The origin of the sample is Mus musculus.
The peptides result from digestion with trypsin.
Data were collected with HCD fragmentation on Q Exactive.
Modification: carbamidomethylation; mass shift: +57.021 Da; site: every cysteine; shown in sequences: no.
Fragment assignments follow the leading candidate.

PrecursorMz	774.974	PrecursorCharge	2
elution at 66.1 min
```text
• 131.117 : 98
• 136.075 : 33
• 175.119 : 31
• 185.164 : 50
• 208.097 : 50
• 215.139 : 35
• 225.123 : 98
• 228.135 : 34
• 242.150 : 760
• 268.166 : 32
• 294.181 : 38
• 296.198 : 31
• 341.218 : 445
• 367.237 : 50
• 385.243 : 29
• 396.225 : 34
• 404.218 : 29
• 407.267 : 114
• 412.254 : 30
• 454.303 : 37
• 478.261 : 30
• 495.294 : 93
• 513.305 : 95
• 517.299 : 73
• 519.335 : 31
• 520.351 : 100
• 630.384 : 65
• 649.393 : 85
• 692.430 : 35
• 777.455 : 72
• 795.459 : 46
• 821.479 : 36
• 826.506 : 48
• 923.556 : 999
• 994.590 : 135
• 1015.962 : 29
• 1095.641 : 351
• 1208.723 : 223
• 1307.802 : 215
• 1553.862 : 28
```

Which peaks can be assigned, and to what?
404.218 [y3] | 517.299 [y4] | 630.384 [y5] | 826.506 [y7] | 923.556 [y8] | 994.590 [y9] | 1095.641 [y10] | 1208.723 [y11] | 1307.802 [y12] | 242.150 [b2] | 341.218 [b3] | 454.303 [b4] | 225.123 [b2-NH3] | 215.139 [internal IT] | 228.135 [internal QV] | 294.181 [internal PPV] | 385.243 [internal VITA] | 407.267 [internal PPVI] | 520.351 [internal PPVII] | 649.393 [internal PPVIIE]

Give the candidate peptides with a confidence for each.
* IQVITAPPVIIEQK (prob. 0.99)

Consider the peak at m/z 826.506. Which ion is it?
The ion y7 gives the peak at m/z 826.506; it corresponds to the last 7 residues (PVIIEQK), charge 1+.